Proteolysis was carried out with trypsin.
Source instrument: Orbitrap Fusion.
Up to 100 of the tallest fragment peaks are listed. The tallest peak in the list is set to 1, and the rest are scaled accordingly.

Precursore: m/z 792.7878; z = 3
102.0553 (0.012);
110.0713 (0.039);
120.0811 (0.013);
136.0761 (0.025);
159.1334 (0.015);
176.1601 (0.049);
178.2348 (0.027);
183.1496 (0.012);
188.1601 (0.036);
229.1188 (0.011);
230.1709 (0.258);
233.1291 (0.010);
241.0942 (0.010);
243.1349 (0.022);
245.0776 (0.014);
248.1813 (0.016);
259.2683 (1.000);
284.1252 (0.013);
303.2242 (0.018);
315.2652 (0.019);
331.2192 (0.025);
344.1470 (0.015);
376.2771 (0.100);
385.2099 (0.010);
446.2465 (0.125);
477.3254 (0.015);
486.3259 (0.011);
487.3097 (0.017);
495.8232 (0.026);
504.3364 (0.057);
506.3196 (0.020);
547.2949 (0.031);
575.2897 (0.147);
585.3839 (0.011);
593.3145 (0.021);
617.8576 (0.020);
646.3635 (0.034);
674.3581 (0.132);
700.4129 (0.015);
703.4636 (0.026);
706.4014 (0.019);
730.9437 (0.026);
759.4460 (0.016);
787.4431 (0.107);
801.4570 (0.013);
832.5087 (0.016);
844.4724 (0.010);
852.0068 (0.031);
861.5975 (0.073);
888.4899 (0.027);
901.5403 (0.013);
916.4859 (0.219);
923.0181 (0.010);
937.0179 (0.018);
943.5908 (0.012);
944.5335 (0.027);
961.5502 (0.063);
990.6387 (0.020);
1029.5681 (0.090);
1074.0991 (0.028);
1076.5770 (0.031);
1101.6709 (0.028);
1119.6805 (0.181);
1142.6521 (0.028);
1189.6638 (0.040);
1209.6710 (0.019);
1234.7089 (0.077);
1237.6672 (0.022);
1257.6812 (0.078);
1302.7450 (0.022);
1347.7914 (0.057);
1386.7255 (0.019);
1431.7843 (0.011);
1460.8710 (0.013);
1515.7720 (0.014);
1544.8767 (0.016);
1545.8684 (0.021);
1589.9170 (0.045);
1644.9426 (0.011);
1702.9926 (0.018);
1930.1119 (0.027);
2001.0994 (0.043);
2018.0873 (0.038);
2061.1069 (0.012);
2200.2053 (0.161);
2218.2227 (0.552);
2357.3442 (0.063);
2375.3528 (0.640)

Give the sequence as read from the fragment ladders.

For the precursor at m/z 792.7878 in charge state 3+, the neutral mass is 2375.342 Da.

y ions in order from the C-terminus, measured from water plus a proton (19.018):
y1 376.2771: +357.2593 = K(+229.16)
y2 504.3364: +128.0593 = Q
y3 861.5975: +357.2611 = K(+229.16)
y4 990.6387: +129.0412 = E
y5 1119.6805: +129.0418 = E
y6 1234.7089: +115.0284 = D
y7 1347.7914: +113.0825 = L/I
y8 1460.8710: +113.0796 = L/I
y9 1589.9170: +129.0460 = E
y10 1702.9926: +113.0756 = L/I
Subtract the last y ion from the whole peptide (MH+): 673.36 = residues not identified by this step

In the b series, reading runs from the N-terminus and begins at a proton (1.007):
b1 331.2192: +330.2119 = T with the terminal +229.16
b2 446.2465: +115.0273 = D
b3 575.2897: +129.0432 = E
b4 674.3581: +99.0684 = V
b5 787.4431: +113.0850 = L/I
b6 916.4859: +129.0428 = E
b7 1029.5681: +113.0822 = L/I
b8 1142.6521: +113.0840 = L/I
b9 1257.6812: +115.0291 = D
b10 1386.7255: +129.0443 = E
b11 1515.7720: +129.0465 = E
b13 2001.0994: +485.3274 = a gap that fits K(+229.16) + Q (order open)
Between the last b ion and the whole peptide (MH+ - H2O): 357.24 = K(+229.16)

The matched sequence, (tmt)-TDEVLEIIDEEK(tmt)QK(tmt), has a theoretical mass of 2375.340 Da. The steps do not tell L from I, so the letters chosen there are not shown by the ladders.

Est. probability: 0.99
Assigned peaks: {"imm(E)": 102.0553, "whole tag": 230.1709, "a1": 303.2242, "b1": 331.2192, "internal DEV": 344.1470, "y1": 376.2771, "b2": 446.2465, "y2-18": 486.3259, "y2-17": 487.3097, "y4^2+": 495.8232, "y2": 504.3364, "a3": 547.2949, "b3": 575.2897, "y6^2+": 617.8576, "a4": 646.3635, "b4": 674.3581, "y8^2+": 730.9437, "a5": 759.4460, "b5": 787.4431, "y10^2+": 852.0068, "y3": 861.5975, "a6": 888.4899, "y11^2+": 901.5403, "b6": 916.4859, "b12^2+": 937.0179, "y4": 990.6387, "b7": 1029.5681, "y5-18": 1101.6709, "y5": 1119.6805, "b8": 1142.6521, "y6": 1234.7089, "b9": 1257.6812, "y7": 1347.7914, "b10": 1386.7255, "y8": 1460.8710, "b11": 1515.7720, "y9": 1589.9170, "y10": 1702.9926, "b13": 2001.0994}